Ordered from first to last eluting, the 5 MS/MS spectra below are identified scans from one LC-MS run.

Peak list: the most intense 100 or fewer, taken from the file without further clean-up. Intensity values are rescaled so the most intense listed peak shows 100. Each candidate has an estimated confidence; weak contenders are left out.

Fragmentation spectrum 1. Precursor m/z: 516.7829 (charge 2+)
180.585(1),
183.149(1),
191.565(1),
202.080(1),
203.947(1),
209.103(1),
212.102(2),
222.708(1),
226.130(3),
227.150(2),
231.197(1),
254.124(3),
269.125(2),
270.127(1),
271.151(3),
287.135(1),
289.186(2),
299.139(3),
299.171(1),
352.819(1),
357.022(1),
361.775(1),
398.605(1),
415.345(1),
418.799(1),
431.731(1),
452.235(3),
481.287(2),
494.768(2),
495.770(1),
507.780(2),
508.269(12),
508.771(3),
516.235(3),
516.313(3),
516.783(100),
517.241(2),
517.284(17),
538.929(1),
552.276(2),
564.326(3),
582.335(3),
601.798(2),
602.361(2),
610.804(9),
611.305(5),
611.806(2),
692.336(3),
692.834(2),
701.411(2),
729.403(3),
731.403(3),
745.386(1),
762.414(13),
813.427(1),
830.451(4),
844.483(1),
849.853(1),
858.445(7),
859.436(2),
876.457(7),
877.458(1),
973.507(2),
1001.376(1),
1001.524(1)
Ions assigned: y4 552.276, y6 762.414, y7 876.457, b2 271.151, b4 481.287, b5 582.335, b6 729.403, b7 858.445, y2-NH3 287.135, y6-NH3 745.386, y7-NH3 859.436, b2-NH3 254.124, b5-H2O 564.326, a6 701.411, a7 830.451, parent-H2O 2+ 507.780, parent-NH3 2+ 508.269, parent 2+ 516.783, internal-NP 212.102, parent-NH3 2+ M+1 508.771, parent 2+ M+1 517.284, y7 M+1 877.458
Call: RNPITFER (0.99)
Elemental formula: C45H73N15O13 | Calculated monoisotopic mass: 1031.5512 Da | Bond coverage: 6 of 7 | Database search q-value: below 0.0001 | Residues the ladder does not order: P3-I4

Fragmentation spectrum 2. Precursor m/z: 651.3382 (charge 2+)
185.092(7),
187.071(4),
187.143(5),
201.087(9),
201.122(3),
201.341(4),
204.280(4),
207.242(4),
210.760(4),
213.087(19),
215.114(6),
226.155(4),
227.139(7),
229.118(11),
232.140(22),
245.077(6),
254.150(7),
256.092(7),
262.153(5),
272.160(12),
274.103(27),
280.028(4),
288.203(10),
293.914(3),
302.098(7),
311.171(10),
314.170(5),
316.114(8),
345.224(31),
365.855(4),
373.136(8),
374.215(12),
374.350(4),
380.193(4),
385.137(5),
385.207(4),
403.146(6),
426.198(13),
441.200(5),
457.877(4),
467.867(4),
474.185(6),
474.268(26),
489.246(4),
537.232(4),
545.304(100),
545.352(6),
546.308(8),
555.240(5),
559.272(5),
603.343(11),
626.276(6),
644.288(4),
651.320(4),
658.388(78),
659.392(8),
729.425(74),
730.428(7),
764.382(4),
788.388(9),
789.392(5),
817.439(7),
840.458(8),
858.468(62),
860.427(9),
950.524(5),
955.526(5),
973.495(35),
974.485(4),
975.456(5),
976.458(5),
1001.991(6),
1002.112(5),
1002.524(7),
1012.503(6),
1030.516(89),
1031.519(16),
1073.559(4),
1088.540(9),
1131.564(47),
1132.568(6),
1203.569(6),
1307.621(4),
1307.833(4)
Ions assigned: y2 232.140, y3 345.224, y4 474.268, y5 545.304, y6 658.388, y7 729.425, y8 858.468, y9 973.495, y10 1030.516, y11 1131.564, b3 272.160, b7 644.288, y2-NH3 215.114, y8-H2O 840.458, y10-H2O 1012.503, b3-H2O 254.150, b4-H2O 311.171, b5-H2O 426.198, b6-H2O 555.240, b7-H2O 626.276, internal-EA 201.087, internal-DE 245.077, internal-TGD-H2O 256.092, internal-TGD 274.103, internal-GDE 302.098, internal-EAI 314.170, internal-DEA 316.114, internal-GDEA 373.136, internal-EAIA 385.207, internal-TGDE 403.146, y5 M+1 546.308, y6 M+1 659.392, y7 M+1 730.428, y10 M+1 1031.519, y11 M+1 1132.568
Call: GLTGDEAIAEIGR (0.99)
Elemental formula: C54H92N16O21 | Calculated monoisotopic mass: 1300.6623 Da | Bond coverage: 10 of 12 | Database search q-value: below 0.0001 | Residues the ladder does not order: G1-L2, G12-R13

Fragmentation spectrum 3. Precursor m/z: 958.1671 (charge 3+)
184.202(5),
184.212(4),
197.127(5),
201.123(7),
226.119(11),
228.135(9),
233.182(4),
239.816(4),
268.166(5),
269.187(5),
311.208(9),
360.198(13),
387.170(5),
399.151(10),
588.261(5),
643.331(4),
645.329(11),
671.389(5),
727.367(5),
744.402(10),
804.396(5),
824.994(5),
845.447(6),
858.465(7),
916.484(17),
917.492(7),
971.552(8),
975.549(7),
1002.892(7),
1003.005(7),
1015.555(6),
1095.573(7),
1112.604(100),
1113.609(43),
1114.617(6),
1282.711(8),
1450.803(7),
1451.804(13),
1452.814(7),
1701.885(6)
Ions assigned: y3 360.198, y6 645.329, y7 744.402, y8 845.447, y9 916.484, y10 1015.555, y11 1112.604, y13 1282.711, y15 1450.803, b2 201.123, b6 588.261, y7-NH3 727.367, y11-NH3 1095.573, internal-PV 197.127, internal-PAG 226.119, internal-VQ 228.135, internal-GIP 268.166, y9 M+1 917.492, y11 M+1 1113.609, y11 M+2 1114.617, y15 M+1 1451.804, y15 M+2 1452.814
Call: LSGQDSLYAIVQM[Oxidation]PAGIPVATVGIDNAR (0.90)
Elemental formula: C125H206N34O41S | Calculated monoisotopic mass: 2871.4800 Da | Bond coverage: 11 of 27 | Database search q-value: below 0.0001 | Residues the ladder does not order: L1-S2, G3-S6, L7-M13, P14-A15, G16-I17, G23-D25, N26-R28

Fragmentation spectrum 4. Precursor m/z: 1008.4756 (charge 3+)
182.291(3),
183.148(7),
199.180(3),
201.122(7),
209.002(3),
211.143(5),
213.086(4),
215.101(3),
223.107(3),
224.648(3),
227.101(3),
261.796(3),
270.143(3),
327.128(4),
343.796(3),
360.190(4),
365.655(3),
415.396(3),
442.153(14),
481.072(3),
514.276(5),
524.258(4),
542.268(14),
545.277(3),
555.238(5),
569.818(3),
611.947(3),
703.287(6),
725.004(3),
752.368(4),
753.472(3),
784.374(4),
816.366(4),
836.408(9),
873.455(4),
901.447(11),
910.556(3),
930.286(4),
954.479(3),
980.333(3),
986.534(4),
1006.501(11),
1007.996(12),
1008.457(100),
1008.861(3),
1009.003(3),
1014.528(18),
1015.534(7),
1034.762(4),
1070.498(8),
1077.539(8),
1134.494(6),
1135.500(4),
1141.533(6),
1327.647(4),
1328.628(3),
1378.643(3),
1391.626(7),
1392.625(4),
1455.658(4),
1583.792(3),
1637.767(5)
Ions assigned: y5 703.287, y6 816.366, y9 1134.494, b5 542.268, b8 901.447, b9 1014.528, b13 1455.658, y6-CH4SO 752.368, y9-CH4SO 1070.498, y10-CH4SO 1141.533, y24-NH3 2+ 1391.626, b5-H2O 524.258, b7-H2O 784.374, b15-H2O 1637.767, a5 514.276, a8 873.455, a9 986.534, parent 3+ 1008.457, internal-PDN 327.128, internal-PYV 360.190, internal-PDND 442.153, internal-PDNDL 555.238, b9 M+1 1015.534, y9 M+1 1135.500
Call: HSLGFPYVLPDNDLSYAGNFLSM[Oxidation]M[Oxidation]FR (0.90)
Elemental formula: C138H199N33O40S2 | Calculated monoisotopic mass: 3022.3994 Da | Bond coverage: 7 of 25 | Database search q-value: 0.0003 | Residues the ladder does not order: H1-F5, P6-V8, P10-D13, L14-A17, G18-F20, S22-R26

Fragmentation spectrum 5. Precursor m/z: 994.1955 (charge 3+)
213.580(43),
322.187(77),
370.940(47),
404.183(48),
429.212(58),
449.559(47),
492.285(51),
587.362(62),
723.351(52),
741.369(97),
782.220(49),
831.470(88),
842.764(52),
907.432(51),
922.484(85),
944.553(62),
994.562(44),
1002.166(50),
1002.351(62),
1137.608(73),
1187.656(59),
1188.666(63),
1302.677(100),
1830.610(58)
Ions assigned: y8 831.470, y9 944.553, y11 1187.656, y12 1302.677, y17 2+ 922.484, b3 322.187, b8 741.369, b12 1137.608, b8-H2O 723.351, internal-PPSF 429.212, y11 M+1 1188.666
Call: AIHFGGGTPSLVPPSFIDGWLSQISGIAR (0.90)
Elemental formula: C138H210N36O38 | Calculated monoisotopic mass: 2979.5607 Da | Bond coverage: 7 of 28 | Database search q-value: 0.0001 | Residues the ladder does not order: A1-H3, F4-T8, P9-V12, P13-I17, G19-W20, S22-R29

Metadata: The sample analysed here came from Chlorobaculum tepidum TLS. Sample details: material: whole cell lysate; time: 20 hours post incubation. For digestion, trypsin was used. Frag. method: HCD.